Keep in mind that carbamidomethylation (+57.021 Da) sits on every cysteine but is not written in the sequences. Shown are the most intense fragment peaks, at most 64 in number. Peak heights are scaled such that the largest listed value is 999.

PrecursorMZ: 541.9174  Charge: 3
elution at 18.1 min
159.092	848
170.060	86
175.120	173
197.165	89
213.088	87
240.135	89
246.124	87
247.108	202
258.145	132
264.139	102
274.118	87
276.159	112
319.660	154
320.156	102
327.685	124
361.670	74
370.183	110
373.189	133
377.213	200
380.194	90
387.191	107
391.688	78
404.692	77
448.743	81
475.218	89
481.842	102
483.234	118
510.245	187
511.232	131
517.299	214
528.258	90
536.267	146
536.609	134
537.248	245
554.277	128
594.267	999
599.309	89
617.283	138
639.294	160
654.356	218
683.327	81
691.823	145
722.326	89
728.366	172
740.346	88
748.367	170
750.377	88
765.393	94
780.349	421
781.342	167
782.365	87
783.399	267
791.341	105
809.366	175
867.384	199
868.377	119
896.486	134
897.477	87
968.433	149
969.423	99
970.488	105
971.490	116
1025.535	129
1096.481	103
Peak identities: 175.12 y1; 377.21 y3; 537.25 y4; 594.27 y5; 780.35 y6; 867.38 y7; 968.43 y8; 1096.48 y9; 617.28 y10^2; 528.26 b4; 274.12 b2-18; 373.19 b3-18; 510.25 b4-18; 511.23 b4-17; 639.29 b5-17; 319.66 b5-18^2; 740.35 b6-17; 370.18 b6-18^2; 264.14 a2; 159.09 W immonium
Possible identities:
- QYVHQTSWGCTTR (0.99)
PTMs: only the fixed ones | Molecular formula: C69H102N22O22S | Error: +2.7 ppm | Bond coverage: 9 of 12 | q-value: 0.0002 | Order not shown by the fragments: Q1-V3
Probably co-isolated: KLDNQEIEHIQEK, charge 3, m/z 541.95; its peaks: 517.30 y4; 654.36 y5; 783.40 y6; 896.49 y7; 970.49 b8; 1025.54 y8

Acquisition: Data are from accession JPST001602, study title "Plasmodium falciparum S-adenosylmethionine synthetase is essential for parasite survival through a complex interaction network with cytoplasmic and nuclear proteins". The sample: organism: Plasmodium falciparum; strain: NF54; extract: streptavidin pull-down of biotinylated proteins; method: nanoLC-MS/MS Orbitrap Exploris 480 DDA positive mode. The proteins underwent trypsin digestion. The fragments were produced by HCD.